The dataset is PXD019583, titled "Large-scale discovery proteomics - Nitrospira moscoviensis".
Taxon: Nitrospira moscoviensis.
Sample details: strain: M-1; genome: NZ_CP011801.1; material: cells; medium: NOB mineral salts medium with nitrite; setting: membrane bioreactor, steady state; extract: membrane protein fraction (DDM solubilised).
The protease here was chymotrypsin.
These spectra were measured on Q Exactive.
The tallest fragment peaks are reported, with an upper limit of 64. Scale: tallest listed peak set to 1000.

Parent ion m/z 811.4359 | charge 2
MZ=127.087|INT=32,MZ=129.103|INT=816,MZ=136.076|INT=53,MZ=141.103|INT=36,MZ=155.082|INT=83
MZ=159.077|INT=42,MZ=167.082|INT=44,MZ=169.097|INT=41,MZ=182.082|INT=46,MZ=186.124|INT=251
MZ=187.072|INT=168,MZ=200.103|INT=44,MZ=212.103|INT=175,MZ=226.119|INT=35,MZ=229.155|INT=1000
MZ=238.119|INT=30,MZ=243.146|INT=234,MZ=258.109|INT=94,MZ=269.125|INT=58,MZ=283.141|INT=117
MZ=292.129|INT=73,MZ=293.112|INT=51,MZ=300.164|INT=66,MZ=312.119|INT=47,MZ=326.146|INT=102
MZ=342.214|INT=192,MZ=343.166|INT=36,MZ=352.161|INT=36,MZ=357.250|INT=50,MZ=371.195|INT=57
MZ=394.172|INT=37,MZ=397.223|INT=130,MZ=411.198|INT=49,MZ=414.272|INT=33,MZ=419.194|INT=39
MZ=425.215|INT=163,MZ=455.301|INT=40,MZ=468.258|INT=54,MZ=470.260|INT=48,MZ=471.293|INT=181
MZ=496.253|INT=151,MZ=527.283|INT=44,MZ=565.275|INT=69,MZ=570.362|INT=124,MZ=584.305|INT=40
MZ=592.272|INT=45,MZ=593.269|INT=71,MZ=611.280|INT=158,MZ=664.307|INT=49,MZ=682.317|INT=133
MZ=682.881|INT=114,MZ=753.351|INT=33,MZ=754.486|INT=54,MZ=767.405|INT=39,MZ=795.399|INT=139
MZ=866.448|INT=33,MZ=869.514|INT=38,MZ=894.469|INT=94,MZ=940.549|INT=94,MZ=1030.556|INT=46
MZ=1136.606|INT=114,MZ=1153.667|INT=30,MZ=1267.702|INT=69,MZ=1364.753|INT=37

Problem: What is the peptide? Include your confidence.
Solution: ADAPGGGGVADAIVGGKPL
Chance of being right: 99%

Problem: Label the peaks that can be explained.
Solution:
- 159.077: a2
- 187.072: b2
- 212.103: internal PGG
- 226.119: internal APG
- 229.155: y2
- 243.146: internal GGK
- 258.109: b3
- 269.125: internal PGGG
- 283.141: internal APGG
- 326.146: internal PGGGG
- 342.214: internal VGGK
- 357.250: y3
- 371.195: internal ADAI
- 394.172: b5-H2O
- 414.272: y4
- 425.215: internal PGGGGV
- 471.293: y5
- 570.362: y6
- 664.307: b9-H2O
- 682.317: b9
- 682.881: y16++
- 753.351: b10
- 754.486: y8
- 767.405: y18-NH3++
- 869.514: y9
- 940.549: y10
- 1153.667: y13
- 1267.702: y15
- 1364.753: y16

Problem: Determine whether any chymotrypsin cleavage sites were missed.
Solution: None.

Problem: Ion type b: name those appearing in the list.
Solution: b2, b3, b9 and b10.

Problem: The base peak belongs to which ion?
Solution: The signal at m/z 229.155 is annotated y2: the last 2 residues (PL), charge 1+.

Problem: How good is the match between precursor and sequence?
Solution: Error in ppm: +6.2 (calculated m/z 811.4308).